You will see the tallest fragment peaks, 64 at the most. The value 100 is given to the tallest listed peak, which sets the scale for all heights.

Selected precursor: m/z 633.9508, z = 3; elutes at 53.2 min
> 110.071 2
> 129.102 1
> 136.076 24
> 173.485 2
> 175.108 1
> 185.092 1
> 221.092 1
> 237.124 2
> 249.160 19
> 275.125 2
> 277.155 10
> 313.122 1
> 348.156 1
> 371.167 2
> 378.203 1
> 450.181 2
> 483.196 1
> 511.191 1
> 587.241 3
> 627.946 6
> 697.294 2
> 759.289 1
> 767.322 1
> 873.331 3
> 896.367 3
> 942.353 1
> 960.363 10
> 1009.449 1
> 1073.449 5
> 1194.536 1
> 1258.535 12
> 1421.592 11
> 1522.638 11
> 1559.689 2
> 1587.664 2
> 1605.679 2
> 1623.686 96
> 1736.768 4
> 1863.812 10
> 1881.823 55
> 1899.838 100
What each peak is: 110.07 -> imm. H, 136.08 -> imm. Y, 221.09 -> int. YG, 249.16 -> a2, 275.13 -> int. HH, 277.16 -> b2, 313.12 -> y2, 378.20 -> b3, 450.18 -> y3, 587.24 -> y4, 627.95 -> precursor-H2O+++, 759.29 -> y6, 873.33 -> y7, 896.37 -> y8-CH4SO, 942.35 -> y8-H2O, 960.36 -> y8, 1009.45 -> y9-CH4SO, 1073.45 -> y9, 1194.54 -> y11-CH4SO, 1258.54 -> y11, 1421.59 -> y12, 1522.64 -> y13, 1559.69 -> y14-CH4SO, 1605.68 -> y14-H2O, 1623.69 -> y14, 1736.77 -> y15, 1899.84 -> precursor
Suggested sequence: YLTTYGQLSNGDHHFM[Oxidation], 99%
Formula: C84H118N22O27S; Matched intensity: 80%; Source protein: YTH domain-containing family protein 1 (YTHDF1, Q9BYJ9); Protein positions: 85-100; Protein's organism: Homo sapiens; Residues whose order the peaks leave open: G6-Q7, G11-D12, F15-M16

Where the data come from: Sample species: Homo sapiens. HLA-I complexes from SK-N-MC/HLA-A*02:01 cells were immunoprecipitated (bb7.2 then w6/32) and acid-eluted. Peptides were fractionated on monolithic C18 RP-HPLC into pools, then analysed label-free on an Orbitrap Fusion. Sample conditions: run type: fraction series; strain: SK-N-MC expressing HLA-A*02:01; material: cells; health: Ewing sarcoma; treatment: untreated; extract: HLA class I peptides (bb7.2 immunoprecipitation); fraction: 3. Peptides analyzed as is, no protease digest. Instrument used: Orbitrap Fusion.